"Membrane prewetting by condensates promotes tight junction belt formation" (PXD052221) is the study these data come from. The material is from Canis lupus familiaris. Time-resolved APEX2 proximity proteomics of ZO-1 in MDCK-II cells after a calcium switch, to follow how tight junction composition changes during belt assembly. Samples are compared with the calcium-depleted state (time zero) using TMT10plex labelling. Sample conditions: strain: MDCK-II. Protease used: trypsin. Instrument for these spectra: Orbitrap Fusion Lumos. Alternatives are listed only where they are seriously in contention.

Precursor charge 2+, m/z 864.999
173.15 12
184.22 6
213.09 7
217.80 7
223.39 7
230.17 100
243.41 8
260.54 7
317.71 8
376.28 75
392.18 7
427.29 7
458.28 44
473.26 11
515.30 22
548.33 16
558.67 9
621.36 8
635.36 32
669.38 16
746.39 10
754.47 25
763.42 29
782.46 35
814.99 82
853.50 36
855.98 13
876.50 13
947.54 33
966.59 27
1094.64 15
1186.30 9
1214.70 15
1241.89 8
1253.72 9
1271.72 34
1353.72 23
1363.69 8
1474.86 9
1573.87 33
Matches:
- [TMT6plex]-K[Succinyl]GPGLAIQSGDK[TMT6plex] (good)
Mods: a TMT 6/10/11-plex tag on the N-terminus, succinylation on K1 and a TMT 6/10/11-plex tag on K12
Calculated monoisotopic mass: 1727.9823 Da
Explained intensity: 70%
Cleavages seen: 9 of 11
Species: Canis lupus
Residues the ladder does not order: P3-G4, G10-D11
Ions assigned: y1+ at 376.28, y3+ at 548.33, y4+ at 635.36, y5+ at 763.42, y6+ at 876.50, y7+ at 947.54, y10+ at 1214.70, y11+ at 1271.72, b1+ at 458.28, b2+ at 515.30, b4+ at 669.38, b5+ at 782.46, b6+ at 853.50, b7+ at 966.59, b8+ at 1094.64, b11+ at 1353.72, y5-NH3+ at 746.39, y11-H2O+ at 1253.72, a5+ at 754.47, whole tag at 230.17